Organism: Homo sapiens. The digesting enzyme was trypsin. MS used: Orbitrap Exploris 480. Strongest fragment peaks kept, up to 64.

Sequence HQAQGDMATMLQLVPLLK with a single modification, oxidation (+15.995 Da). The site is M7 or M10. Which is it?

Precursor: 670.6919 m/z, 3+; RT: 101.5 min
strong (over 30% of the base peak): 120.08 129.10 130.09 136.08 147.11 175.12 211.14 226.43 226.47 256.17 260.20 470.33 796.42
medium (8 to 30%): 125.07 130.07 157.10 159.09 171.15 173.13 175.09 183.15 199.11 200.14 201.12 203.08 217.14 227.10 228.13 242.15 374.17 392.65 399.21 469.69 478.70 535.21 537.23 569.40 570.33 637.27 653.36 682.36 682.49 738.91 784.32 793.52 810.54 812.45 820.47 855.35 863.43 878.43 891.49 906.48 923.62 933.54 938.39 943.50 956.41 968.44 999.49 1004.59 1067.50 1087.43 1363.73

M7 fits b7²⁺ at 392.65 and b9²⁺ at 478.70; the alternative, M10, fails to. Result: site M7, HQAQGDM[Oxidation]ATMLQLVPLLK.

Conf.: fairly high
Annotation: 129.10 -> y1-H2O | 470.33 -> y4 | 147.11 -> y1 | 130.09 -> y1-NH3 | 260.20 -> y2 | 469.69 -> b9-H2O²⁺ | 810.54 -> y7 | 569.40 -> y5 | 392.65 -> b7²⁺ | 637.27 -> b6 | 478.70 -> b9²⁺ | 1087.43 -> b10 | 682.49 -> y6 | 923.62 -> y8 | 535.21 -> b10-H2O²⁺ | 793.52 -> y7-NH3